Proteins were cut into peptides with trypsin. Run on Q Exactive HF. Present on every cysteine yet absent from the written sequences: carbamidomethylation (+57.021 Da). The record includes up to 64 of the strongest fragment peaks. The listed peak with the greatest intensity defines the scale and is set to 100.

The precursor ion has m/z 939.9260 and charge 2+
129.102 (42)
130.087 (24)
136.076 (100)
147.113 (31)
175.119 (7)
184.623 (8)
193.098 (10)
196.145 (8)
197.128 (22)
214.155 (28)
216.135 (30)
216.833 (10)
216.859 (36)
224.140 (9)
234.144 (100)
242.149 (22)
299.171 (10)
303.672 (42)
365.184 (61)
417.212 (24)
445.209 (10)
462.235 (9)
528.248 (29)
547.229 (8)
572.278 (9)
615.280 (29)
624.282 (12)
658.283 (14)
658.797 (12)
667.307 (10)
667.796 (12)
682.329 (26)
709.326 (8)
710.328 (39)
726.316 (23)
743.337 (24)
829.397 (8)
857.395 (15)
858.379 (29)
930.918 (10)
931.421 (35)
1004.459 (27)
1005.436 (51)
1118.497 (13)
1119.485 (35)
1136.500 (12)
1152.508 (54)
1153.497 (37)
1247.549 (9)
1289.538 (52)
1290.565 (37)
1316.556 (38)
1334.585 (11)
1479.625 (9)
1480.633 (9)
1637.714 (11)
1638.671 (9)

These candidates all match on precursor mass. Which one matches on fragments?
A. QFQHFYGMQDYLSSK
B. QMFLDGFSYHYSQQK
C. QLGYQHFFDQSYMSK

C fits best. Matching b and y ions: 2 for A, 1 for B and 16 for C.

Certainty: very strong, 99%
Fragment matches:
147.11,y(1)
234.14,y(2)
365.18,y(3)
528.25,y(4)
615.28,y(5)
743.34,y(6)
858.38,y(7)
1005.44,y(8)
1152.51,y(9)
1289.54,y(10)
709.33,y(11)^2+
1637.71,y(13)
242.15,b(2)
299.17,b(3)
462.24,b(4)
1136.50,b(9)
129.10,y(1)-18
130.09,y(1)-17
216.14,y(2)-18
726.32,y(6)-17
224.14,b(2)-18
445.21,b(4)-17
572.28,b(5)-18
710.33,b(6)-17
857.40,b(7)-17
1004.46,b(8)-17
1118.50,b(9)-18
1119.49,b(9)-17
1247.55,b(10)-17
624.28,b(10)-17^2+
1334.59,b(11)-17
667.31,b(11)-18^2+
667.80,b(11)-17^2+
214.16,a(2)
930.92,precursor-18^2+
931.42,precursor-17^2+
547.23,int. HFFD
136.08,imm Y